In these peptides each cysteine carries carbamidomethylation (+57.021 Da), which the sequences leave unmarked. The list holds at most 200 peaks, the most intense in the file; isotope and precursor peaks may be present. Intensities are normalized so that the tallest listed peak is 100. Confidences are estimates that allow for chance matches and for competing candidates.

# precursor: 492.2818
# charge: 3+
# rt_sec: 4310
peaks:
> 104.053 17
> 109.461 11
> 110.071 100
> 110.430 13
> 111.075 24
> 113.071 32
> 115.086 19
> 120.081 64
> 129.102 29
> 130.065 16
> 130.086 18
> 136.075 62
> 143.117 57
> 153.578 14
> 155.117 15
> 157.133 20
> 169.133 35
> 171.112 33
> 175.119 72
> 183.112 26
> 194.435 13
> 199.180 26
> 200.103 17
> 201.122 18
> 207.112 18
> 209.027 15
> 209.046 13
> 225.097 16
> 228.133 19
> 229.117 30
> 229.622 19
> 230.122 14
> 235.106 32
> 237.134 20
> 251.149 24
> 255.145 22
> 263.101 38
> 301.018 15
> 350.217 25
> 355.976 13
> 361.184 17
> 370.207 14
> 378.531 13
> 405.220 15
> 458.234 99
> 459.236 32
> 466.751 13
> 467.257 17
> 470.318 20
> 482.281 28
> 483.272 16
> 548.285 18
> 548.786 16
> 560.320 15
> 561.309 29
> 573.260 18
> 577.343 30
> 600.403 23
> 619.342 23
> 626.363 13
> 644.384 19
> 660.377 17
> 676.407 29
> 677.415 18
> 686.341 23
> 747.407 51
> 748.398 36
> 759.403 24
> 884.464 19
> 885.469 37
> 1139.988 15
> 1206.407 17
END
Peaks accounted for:
175.119	y1 +R
361.184	y3 +AD
458.234	y4 +P
229.622	y4++
573.260	y5 +D
686.341	y6 +L
251.149	b2 +LH
350.217	b3 +V
577.343	b5 +LN
676.407	b6 +V
560.320	b5-NH3
110.071	H immonium
111.075	H immonium iso1
459.236	y4 iso1
677.415	b6 iso1
Sequences that fit: {"LHVLNVLLDPADR": 0.99}
Molecular formula: C66H111N19O19
Monoisotopic mass: 1473.8304 Da
Explained intensity: 29%
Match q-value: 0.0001
From protein: Pyruvate decarboxylase (cfp, A0A0K2GF34)
Protein positions: 519-531
Residues whose order the peaks leave open: L1-H2, L4-N5, A11-D12

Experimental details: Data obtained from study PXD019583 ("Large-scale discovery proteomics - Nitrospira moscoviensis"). This sample is of Nitrospira moscoviensis origin. Conditions of this sample: run type: fraction series; strain: M-1; genome: NZ_CP011801.1; material: cells; medium: NOB mineral salts medium with nitrite; setting: membrane bioreactor, steady state; extract: soluble protein fraction, high pH reversed-phase fractionated; fraction: high pH fraction 7. Protease for the digest: trypsin. The measurements were made on Q Exactive.